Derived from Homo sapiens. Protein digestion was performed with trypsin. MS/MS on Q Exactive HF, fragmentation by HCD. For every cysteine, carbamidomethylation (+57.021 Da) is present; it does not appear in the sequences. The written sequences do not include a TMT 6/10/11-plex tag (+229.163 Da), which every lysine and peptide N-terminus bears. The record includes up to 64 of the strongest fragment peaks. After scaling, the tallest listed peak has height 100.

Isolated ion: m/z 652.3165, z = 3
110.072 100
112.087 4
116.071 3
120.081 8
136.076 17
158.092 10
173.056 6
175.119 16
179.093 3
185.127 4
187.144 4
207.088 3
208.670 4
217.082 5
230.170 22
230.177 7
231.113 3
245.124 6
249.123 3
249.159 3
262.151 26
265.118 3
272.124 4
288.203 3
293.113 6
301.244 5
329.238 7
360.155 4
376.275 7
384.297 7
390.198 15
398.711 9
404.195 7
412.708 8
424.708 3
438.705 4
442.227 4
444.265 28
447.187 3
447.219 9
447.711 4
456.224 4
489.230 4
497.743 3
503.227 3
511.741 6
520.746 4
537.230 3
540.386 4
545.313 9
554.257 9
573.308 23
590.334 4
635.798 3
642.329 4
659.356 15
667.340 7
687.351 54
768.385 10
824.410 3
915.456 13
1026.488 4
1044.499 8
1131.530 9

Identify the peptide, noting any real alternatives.
VDENHSEFTLYESR
Match confidence: 0.99

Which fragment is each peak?
imm(H) (110.072) | imm(R-NH3) (112.087) | imm(F) (120.081) | imm(Y) (136.076) | y1-NH3 (158.092) | y1 (175.119) | int. SE (217.082) | intact tag (230.170) | int. FT-H2O (231.113) | y2-NH3 (245.124) | int. FT (249.123) | y2 (262.151) | int. YE-CO (265.118) | int. YE (293.113) | a1 (301.244) | b1 (329.238) | b5-NH3++ (404.195) | b5++ (412.708) | b2 (444.265) | b6-H2O++ (447.219) | b6-NH3++ (447.711) | b6++ (456.224) | b7-H2O++ (511.741) | b7++ (520.746) | y4-NH3 (537.230) | a3 (545.313) | y4 (554.257) | b3 (573.308) | b9-H2O++ (635.798) | a4 (659.356) | y5 (667.340) | b4 (687.351) | y6 (768.385) | b5 (824.410) | y7 (915.456) | y8-H2O (1026.488) | y8 (1044.499) | y9 (1131.530)

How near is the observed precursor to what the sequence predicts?
Theoretical m/z = 652.3163, thus error = +0.3 ppm.

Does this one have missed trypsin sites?
None were missed.